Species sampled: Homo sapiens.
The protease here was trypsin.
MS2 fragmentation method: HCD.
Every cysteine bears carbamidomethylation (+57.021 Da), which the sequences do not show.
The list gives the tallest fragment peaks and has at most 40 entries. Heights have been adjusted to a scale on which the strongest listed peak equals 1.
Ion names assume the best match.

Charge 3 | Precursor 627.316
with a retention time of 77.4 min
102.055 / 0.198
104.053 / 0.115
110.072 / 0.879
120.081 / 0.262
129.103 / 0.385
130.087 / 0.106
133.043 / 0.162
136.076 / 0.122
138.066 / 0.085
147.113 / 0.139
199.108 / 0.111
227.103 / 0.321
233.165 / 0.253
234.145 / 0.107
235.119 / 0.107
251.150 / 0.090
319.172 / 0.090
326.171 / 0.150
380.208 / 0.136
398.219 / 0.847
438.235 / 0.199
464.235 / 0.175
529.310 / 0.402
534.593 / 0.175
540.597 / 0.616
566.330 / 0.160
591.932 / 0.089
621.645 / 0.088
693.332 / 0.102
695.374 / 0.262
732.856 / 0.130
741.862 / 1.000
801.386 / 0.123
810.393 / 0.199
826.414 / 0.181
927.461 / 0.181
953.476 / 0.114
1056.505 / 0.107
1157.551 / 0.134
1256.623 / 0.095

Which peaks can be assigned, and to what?
147.11 = y1, 234.15 = y2, 438.24 = y4, 566.33 = y5, 695.37 = y6, 826.41 = y7, 927.46 = y8, 464.24 = y8++, 1056.51 = y9, 1157.55 = y10, 1256.62 = y11, 693.33 = y12++, 741.86 = y13++, 810.39 = y14++, 540.60 = y14+++, 398.22 = b3, 953.48 = b8, 129.10 = y1-H2O, 130.09 = y1-NH3, 732.86 = y13-H2O++, 801.39 = y14-H2O++, 380.21 = b3-H2O, 233.17 = a2, 621.65 = parent-NH3+++, 199.11 = PE-CO internal, 227.10 = PE internal, 235.12 = HP internal, 251.15 = LH internal, 326.17 = PEV internal, 102.06 = E immonium, 104.05 = M immonium, 110.07 = H immonium, 120.08 = F immonium

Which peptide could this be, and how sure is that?
FLHPEVTETMEKGFSK (0.99)